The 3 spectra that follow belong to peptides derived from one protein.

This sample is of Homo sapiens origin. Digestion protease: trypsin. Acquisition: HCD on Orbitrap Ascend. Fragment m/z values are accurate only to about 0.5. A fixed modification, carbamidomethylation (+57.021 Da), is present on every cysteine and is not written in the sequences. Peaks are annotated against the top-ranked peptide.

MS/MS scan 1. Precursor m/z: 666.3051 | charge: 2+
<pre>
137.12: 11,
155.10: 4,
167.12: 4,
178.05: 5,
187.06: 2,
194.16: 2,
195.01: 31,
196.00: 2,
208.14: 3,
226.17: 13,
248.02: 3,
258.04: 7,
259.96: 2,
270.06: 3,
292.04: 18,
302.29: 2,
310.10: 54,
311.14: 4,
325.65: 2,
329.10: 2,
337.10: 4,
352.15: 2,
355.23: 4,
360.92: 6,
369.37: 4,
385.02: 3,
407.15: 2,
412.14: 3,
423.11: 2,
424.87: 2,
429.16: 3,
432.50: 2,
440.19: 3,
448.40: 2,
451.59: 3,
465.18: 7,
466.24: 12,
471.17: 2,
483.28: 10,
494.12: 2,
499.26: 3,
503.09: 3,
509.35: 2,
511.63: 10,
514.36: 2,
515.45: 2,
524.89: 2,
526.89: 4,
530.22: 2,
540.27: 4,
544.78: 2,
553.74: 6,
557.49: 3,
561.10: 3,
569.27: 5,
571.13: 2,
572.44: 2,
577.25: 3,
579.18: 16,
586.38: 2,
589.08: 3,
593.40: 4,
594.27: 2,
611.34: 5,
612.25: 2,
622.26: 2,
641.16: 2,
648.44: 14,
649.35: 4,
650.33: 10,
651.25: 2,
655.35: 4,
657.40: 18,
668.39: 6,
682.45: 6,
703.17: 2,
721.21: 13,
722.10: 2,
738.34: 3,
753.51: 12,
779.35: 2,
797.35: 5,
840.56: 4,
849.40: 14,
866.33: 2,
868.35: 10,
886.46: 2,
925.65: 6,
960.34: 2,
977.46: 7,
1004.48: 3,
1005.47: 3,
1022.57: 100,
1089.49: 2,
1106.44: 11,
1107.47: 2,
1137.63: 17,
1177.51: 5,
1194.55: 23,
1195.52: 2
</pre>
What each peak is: y10 at 1022.57, b3 at 310.10, b2 at 195.01, y12 at 1194.55, prec-H2O²⁺ at 657.40, b3-H2O at 292.04, y11 at 1137.63, b6 at 579.18, b9 at 849.40, b8 at 721.21, y2 at 226.17, y7 at 753.51, y4-NH3 at 466.24, b11 at 1106.44, y1-H2O at 137.12, b7 at 650.33, y4 at 483.28, y8 at 868.35, y10²⁺ at 511.63, b10 at 977.46, y6 at 682.45, y5 at 611.34, a2 at 167.12, y1 at 155.10, y3 at 355.23, y5-H2O at 593.40, y10-NH3 at 1005.47, y10-H2O at 1004.48, y2-H2O at 208.14, y12 13C at 1195.52, b11 13C at 1107.47, b11-NH3 at 1089.49, b8 13C at 722.10, b4 at 407.15, b7 13C at 651.25, y5 13C at 612.25
Likeliest peptide: HGDPGDAAQQEAK(+8) - high, 99%

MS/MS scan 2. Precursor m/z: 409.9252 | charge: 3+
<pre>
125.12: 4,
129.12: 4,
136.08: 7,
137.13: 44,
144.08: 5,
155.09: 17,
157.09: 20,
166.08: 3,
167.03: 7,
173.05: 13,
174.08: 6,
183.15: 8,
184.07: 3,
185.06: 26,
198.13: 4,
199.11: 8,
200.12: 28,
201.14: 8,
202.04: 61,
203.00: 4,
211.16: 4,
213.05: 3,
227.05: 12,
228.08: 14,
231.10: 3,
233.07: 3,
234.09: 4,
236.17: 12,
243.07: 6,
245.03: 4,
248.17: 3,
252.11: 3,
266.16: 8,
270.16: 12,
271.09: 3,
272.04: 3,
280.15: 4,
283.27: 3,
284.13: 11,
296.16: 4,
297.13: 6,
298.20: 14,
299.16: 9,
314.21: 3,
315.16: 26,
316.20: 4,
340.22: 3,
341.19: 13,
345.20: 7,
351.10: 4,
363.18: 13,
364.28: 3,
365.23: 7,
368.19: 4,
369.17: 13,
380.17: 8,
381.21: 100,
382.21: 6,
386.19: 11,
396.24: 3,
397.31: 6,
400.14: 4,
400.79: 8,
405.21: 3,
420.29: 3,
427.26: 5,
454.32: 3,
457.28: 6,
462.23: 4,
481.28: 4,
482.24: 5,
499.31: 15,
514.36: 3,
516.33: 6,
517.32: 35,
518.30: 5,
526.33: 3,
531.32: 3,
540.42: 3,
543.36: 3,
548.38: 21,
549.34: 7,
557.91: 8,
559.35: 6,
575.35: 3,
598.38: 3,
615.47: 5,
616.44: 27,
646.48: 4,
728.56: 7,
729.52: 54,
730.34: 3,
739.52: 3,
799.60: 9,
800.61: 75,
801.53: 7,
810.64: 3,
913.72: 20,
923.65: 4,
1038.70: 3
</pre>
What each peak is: y3 at 381.21, y7 at 800.61, y6 at 729.52, y1-H2O at 137.13, y4 at 517.32, y5 at 616.44, b3 at 315.16, y8 at 913.72, y1 at 155.09, b5 at 499.31, a2 at 173.05, y3-H2O at 363.18, y2 at 284.13, b2-H2O at 183.15, y2-H2O at 266.16, y10²⁺ at 557.91, y7²⁺ at 400.79, y6²⁺ at 365.23, y7 13C at 801.53, y3 13C at 382.21, b3-H2O at 297.13, y8²⁺ at 457.28, y4 13C at 518.30, b5-H2O at 481.28, y6 13C at 730.34, y9²⁺ at 514.36
Likeliest peptide: LSNLALVK(+8)PEK(+8) - high, 99%

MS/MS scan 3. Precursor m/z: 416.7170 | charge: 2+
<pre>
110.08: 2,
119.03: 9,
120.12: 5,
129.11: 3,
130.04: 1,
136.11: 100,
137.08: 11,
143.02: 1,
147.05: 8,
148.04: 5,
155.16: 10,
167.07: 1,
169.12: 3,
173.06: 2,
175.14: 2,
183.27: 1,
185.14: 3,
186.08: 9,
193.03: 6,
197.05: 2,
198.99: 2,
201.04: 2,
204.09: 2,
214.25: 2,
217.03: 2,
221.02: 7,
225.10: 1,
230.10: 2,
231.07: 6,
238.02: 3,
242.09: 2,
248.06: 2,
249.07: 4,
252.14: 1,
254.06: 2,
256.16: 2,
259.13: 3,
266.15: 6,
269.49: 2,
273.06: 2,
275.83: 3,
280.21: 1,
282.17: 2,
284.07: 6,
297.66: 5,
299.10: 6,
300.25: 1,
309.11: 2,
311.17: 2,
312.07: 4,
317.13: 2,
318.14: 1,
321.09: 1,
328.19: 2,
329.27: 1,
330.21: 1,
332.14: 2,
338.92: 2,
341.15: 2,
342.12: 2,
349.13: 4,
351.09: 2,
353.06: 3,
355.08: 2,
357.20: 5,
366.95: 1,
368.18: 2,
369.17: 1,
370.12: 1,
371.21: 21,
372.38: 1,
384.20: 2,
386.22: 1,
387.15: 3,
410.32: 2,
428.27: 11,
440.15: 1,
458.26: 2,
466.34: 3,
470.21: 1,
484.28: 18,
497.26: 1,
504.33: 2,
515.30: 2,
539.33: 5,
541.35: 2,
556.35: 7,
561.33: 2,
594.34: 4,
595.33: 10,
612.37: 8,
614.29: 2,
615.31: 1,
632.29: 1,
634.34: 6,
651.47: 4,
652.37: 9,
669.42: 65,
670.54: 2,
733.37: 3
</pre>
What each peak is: y6 at 669.42, y3 at 371.21, y4 at 484.28, y5-NH3 at 595.33, y1 at 155.16, y6-NH3 at 652.37, y5 at 612.37, b2 at 221.02, a2 at 193.03, y2-H2O at 266.15, y5-H2O at 594.34, b3 at 349.13, y6-H2O at 651.47, y4-H2O at 466.34, y6 13C at 670.54, y3 13C at 372.38
Likeliest peptide: YGQLSEK(+8) - high, 99%

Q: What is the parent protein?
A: Programmed cell death protein 5 (PDCD5, O14737).

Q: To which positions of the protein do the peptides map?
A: HGDPGDAAQQEAK (21-33), LSNLALVKPEK (56-66), YGQLSEK (80-86).

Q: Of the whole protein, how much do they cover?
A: The coverage comes to 31 of 125 residues, or 25%.